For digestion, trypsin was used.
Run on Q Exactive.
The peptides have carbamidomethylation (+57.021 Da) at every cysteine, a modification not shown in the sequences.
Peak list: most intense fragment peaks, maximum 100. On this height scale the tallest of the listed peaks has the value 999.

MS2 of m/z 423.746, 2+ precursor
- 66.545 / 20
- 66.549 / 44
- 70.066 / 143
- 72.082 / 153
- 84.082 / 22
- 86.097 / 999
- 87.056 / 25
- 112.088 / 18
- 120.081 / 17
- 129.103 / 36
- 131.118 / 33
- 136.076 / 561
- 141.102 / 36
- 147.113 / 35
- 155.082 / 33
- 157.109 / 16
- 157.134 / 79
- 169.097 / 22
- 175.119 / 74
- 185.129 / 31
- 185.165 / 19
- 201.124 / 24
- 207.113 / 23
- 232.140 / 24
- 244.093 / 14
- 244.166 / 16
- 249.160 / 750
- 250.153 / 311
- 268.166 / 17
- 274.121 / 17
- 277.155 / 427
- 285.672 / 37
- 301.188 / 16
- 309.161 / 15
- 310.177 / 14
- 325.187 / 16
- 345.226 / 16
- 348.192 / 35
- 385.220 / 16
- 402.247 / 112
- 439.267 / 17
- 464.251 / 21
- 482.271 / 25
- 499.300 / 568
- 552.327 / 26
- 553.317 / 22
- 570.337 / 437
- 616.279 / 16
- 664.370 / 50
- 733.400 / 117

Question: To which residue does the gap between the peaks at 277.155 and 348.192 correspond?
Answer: Observed 71.037, residue mass 71.037, matched to alanine (A).

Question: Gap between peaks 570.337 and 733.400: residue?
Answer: The gap equals 163.063 and corresponds to tyrosine (Y), which has a residue mass of 163.063.

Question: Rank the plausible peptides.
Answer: LYAPGLGR (99%)

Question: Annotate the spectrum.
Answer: 86.097: imm L/I, 249.160: a2, 499.300: y5, 136.076: imm Y, 570.337: y6, 277.155: b2, 250.153: y5(2+), 70.066: imm P, 733.400: y7, 402.247: y4, 175.119: y1, 285.672: y6(2+), 141.102: int AP-28, 348.192: b3, 155.082: int PG, 482.271: y5-17, 232.140: y2, 169.097: int AP, 112.088: imm R-17, 268.166: int PGL, 157.109: y1-18, 385.220: y4-17, 325.187: int PGLG, 345.226: y3

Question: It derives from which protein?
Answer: Phosphodiester glycosidase domain-containing protein (Pden_2800, A1B5U0), residues 227 to 234.

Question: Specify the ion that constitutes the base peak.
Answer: Peak m/z 86.097 -> imm L/I: the immonium ion of leucine or isoleucine.